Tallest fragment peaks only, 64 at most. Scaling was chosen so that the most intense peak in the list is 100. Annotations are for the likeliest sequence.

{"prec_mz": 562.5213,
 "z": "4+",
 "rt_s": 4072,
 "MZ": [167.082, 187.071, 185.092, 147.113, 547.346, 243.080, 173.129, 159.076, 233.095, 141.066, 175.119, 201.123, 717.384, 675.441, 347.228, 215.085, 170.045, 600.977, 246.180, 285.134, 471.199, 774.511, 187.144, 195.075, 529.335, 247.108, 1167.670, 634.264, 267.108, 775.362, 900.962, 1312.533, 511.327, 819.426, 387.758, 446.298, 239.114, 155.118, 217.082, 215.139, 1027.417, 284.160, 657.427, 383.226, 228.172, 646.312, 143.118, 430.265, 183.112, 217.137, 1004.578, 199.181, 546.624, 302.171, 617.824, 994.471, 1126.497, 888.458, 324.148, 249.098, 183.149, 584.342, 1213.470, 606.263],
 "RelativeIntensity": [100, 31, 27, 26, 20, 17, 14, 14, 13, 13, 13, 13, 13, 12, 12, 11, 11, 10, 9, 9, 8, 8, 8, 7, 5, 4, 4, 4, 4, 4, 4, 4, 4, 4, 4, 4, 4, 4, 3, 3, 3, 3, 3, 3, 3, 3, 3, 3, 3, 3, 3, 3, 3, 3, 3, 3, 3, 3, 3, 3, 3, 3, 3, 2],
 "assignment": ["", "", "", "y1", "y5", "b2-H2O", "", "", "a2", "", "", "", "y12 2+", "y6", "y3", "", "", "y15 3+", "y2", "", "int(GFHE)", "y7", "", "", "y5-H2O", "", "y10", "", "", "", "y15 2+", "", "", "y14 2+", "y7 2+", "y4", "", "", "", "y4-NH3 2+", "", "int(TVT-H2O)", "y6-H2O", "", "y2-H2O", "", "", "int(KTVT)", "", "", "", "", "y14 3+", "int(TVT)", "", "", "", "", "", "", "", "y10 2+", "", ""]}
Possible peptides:
#1 EMGEYGFHEYTEVKTVTVK (confidence 0.99)
Elemental formula: C101H151N23O33S
Mass error: -0.2 ppm
Share of listed intensity explained: 36%
Bond coverage: 11 of 18
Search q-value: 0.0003
Protein: Aldehyde dehydrogenase 1A1 (ALDH1A1, P15437)
Protein positions: 477-495
Order not shown by the fragments: E1-E4, G6-F7, H8-E9, Y10-E12

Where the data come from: The sample analysed here came from Equus caballus. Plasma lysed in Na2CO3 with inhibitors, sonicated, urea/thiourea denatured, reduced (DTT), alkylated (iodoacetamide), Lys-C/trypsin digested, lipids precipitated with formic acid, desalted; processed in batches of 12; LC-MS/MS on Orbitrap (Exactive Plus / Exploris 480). The proteins were cleaved with trypsin. For these spectra the fragmentation method was HCD.